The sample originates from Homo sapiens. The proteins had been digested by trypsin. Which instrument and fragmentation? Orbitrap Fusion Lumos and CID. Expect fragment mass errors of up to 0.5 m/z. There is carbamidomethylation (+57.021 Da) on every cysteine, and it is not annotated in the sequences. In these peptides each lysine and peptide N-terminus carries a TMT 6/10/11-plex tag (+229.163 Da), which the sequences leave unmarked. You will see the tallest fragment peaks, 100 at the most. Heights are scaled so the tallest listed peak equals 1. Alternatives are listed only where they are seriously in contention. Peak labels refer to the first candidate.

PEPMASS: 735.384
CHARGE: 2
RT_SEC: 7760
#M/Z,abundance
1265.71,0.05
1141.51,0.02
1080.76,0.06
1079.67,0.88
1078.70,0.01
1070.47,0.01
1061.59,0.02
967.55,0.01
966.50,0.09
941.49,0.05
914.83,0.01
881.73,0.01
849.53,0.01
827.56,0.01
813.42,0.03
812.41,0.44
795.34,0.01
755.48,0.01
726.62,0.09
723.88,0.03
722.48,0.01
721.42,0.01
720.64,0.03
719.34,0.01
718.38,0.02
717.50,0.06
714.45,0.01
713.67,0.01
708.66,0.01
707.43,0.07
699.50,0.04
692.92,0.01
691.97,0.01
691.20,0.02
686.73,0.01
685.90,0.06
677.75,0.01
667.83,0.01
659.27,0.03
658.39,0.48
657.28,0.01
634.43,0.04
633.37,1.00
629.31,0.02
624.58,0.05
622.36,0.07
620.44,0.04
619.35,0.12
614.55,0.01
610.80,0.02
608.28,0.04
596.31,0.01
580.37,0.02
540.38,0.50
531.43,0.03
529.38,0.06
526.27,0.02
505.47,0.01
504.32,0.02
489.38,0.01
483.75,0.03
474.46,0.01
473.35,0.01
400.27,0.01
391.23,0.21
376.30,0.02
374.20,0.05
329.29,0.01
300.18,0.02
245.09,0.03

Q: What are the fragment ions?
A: 374.20 = y2-NH3, 391.23 = y2, 504.32 = y3, 529.38 = b3, 658.39 = b4, 659.27 = b4 isotope, 726.62 = precursor-H2O(2+), 755.48 = b5, 812.41 = y6, 813.42 = y6 isotope, 941.49 = y7, 966.50 = b7, 967.55 = b7 isotope, 1061.59 = b8-H2O, 1079.67 = b8, 1080.76 = b8 isotope, 1265.71 = b9

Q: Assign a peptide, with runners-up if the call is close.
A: VAEEPPNLWW
Posterior probability: 99%
Other candidates: none